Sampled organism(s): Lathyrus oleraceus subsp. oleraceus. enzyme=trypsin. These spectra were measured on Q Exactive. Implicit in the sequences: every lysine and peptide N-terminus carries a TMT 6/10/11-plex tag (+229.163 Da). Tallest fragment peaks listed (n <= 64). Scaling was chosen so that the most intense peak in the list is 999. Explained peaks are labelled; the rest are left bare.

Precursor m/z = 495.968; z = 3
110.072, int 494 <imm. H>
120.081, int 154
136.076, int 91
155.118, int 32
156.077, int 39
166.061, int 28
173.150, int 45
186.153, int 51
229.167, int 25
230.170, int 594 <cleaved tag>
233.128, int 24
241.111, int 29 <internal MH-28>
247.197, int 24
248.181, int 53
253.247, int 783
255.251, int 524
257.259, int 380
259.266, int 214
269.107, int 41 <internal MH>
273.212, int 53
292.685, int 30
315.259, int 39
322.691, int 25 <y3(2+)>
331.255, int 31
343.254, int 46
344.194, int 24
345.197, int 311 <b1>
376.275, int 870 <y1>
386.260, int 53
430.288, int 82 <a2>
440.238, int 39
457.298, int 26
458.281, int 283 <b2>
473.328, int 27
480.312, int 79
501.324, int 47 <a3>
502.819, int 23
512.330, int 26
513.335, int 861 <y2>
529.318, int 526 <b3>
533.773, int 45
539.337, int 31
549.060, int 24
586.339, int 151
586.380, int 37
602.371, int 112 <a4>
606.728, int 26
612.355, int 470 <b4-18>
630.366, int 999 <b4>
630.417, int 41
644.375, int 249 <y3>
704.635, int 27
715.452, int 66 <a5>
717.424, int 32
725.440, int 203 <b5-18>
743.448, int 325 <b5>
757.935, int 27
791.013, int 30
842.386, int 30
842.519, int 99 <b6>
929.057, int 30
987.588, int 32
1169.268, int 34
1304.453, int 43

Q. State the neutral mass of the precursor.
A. Subtract 1.00728 from the m/z and multiply the result by 3: 1484.882 Da.

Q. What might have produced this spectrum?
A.
  DIATIVMHK (0.99)

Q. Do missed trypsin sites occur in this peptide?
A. It has none.

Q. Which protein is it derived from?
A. C2H2-type domain-containing protein (KIW84_011028, A0A9D4YMH2, Pisum sativum), residues 139 to 147.

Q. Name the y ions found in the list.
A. y1, y2 and y3.

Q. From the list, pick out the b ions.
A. b1, b2, b3, b4, b5 and b6.